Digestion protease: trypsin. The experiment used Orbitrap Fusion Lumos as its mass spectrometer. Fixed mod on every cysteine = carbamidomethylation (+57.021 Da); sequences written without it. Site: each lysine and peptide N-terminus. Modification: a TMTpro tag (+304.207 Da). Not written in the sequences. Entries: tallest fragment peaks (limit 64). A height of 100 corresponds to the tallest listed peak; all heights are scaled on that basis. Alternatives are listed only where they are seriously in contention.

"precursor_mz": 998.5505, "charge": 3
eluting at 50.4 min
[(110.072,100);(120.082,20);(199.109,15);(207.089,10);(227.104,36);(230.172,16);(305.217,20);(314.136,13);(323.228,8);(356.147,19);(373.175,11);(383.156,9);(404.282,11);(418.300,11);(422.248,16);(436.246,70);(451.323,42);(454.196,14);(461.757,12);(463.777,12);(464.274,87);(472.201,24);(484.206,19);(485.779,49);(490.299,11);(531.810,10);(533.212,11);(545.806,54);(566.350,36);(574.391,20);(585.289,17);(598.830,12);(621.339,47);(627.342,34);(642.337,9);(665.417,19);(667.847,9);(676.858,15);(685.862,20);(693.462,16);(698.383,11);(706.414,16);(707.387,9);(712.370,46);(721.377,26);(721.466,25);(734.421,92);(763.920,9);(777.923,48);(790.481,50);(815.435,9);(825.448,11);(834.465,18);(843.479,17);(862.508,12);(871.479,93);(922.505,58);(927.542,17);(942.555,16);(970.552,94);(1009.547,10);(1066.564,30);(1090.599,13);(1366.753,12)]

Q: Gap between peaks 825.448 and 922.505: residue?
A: Peak-to-peak difference 97.057; matches proline (P), residue mass 97.053.

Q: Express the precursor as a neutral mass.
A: It comes to 2992.630 Da, via (m/z − 1.00728) × 3.

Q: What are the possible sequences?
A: GQMIHVPESSAILFLGSPCVDK [near certain, 99%]

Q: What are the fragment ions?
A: [(110.072, "immonium H"), (120.082, "immonium F"), (199.109, "int PE-CO"), (227.104, "int PE"), (305.217, "tag ion"), (314.136, "int PES"), (436.246, "b_5++"), (451.323, "y_1"), (461.757, "y_5++"), (485.779, "b_6++"), (490.299, "b_2"), (566.350, "y_2"), (585.289, "int PESSAI"), (598.830, "b_8++"), (621.339, "b_3"), (642.337, "b_9++"), (665.417, "y_3"), (676.858, "b_10-H2O++"), (685.862, "b_10++"), (712.370, "b_11-H2O++"), (721.377, "b_11++"), (734.421, "b_4"), (777.923, "b_12++"), (825.448, "y_4"), (834.465, "b_13++"), (871.479, "b_5"), (922.505, "y_5"), (942.555, "a_6"), (970.552, "b_6"), (1009.547, "y_6"), (1066.564, "y_7")]

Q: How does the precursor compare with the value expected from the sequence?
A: Calc. m/z 998.5410, error +9.5 ppm.

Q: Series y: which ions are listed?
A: y1, y2, y3, y4, y5, y6 and y7.

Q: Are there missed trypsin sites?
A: It has none.

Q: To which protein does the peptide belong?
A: Guanylate cyclase soluble subunit alpha-2 (Gucy1a2, F8VQK3), residues 406 to 427.